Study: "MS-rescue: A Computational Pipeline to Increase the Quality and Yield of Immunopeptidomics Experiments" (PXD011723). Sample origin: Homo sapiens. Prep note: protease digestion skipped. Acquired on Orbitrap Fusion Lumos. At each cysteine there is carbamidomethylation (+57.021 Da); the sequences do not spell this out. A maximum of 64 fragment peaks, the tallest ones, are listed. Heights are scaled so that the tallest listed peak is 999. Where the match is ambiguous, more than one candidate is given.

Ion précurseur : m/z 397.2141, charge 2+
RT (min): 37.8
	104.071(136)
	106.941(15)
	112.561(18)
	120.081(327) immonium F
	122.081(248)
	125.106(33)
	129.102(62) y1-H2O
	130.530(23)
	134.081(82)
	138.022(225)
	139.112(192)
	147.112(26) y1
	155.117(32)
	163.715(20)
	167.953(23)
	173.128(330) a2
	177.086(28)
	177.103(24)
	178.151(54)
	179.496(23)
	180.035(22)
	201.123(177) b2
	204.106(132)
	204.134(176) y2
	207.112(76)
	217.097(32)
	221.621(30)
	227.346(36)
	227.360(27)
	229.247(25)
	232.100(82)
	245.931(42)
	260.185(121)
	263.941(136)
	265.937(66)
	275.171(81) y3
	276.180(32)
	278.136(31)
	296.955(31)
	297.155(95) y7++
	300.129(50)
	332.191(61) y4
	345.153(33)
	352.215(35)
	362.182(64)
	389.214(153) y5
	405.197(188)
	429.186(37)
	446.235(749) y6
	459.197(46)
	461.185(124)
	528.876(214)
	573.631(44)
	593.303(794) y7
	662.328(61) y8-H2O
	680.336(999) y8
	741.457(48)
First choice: LSFGGGAGK
Est. probability: 0.99
Formula: C35H56N10O11
Calculated monoisotopic mass: 792.4130 Da
Mass error: +0.8 ppm
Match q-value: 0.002
From protein: Pyruvate dehydrogenase phosphatase regulatory subunit, mitochondrial (PDPR, Q8NCN5)
Position in protein: 389-397
Taxon: Homo sapiens
Measured neutral mass: 792.414 Da